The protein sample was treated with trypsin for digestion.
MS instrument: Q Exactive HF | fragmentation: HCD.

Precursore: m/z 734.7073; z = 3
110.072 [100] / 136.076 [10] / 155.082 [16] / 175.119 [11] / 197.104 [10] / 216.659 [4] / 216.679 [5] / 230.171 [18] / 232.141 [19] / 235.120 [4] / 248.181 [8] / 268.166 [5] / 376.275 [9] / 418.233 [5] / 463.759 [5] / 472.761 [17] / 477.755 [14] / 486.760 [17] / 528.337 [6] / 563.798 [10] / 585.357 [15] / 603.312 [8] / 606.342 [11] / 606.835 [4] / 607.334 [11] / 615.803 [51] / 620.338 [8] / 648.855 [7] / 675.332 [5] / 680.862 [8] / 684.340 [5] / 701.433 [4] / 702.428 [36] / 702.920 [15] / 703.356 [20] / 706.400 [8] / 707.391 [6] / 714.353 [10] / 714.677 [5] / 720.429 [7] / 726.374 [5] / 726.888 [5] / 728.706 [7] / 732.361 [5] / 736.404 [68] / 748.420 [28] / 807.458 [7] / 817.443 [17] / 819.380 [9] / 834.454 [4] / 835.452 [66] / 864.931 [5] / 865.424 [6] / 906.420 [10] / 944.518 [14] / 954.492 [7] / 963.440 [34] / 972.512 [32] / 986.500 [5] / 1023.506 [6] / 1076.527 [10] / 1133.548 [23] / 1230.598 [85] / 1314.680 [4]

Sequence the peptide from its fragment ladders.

The precursor, m/z 734.7073 with charge state 3+, has neutral mass 2201.100 Da.

y series, read from the C-terminus, starting from water plus a proton (19.018):
y1 175.119: +156.101 = R
y2 232.141: +57.022 = G
y ion 603.312: +371.171 = an unread stretch
y ion 732.361: +129.049 = E
y ion 819.380: +87.019 = S
y ion 906.420: +87.040 = S
y ion 963.440: +57.020 = G
y ion 1076.527: +113.087 = L/I
y ion 1133.548: +57.021 = G
y ion 1230.598: +97.050 = P
Beyond the last y ion, up to the whole peptide (MH+): 971.51 = an unread stretch

Take a proton (1.007) as the start and read the b series from the N-terminus:
b ion 528.337: +527.330 = an unread stretch
b ion 585.357: +57.020 = G
b ion 748.420: +163.063 = Y
b ion 835.452: +87.032 = S
b ion 972.512: +137.060 = H

Together the steps give <gap 527.330>GYSHPGLGSSE<gap 371.171>GR, with each open stretch written as its mass. Leu and Ile weigh the same, so both are written L.

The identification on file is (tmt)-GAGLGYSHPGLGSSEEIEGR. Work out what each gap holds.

527.330 = (tmt)-GAGL (calculated 527.327)
371.171 = EIE (calculated 371.169)
The peptide's calculated mass is 2201.092 Da.

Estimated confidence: secure, 99%
Marked peaks: Imm-H = 110.072 | Imm-Y = 136.076 | internal PG = 155.082 | y1 = 175.119 | whole tag = 230.171 | y2 = 232.141 | internal HP = 235.120 | internal PGL = 268.166 | b8-H2O^2 = 477.755 | b8^2 = 486.760 | b4 = 528.337 | b10^2 = 563.798 | b5 = 585.357 | y5 = 603.312 | y12^2 = 615.803 | b11^2 = 620.338 | b12^2 = 648.855 | y13-H2O^2 = 675.332 | y13^2 = 684.340 | a6 = 720.429 | p-H2O^3 = 728.706 | y6 = 732.361 | b6 = 748.420 | a7 = 807.458 | b7-H2O = 817.443 | y7 = 819.380 | b7 = 835.452 | b16^2 = 864.931 | y8 = 906.420 | a8 = 944.518 | b8-H2O = 954.492 | y9 = 963.440 | b8 = 972.512 | y10 = 1076.527 | y11 = 1133.548 | y12 = 1230.598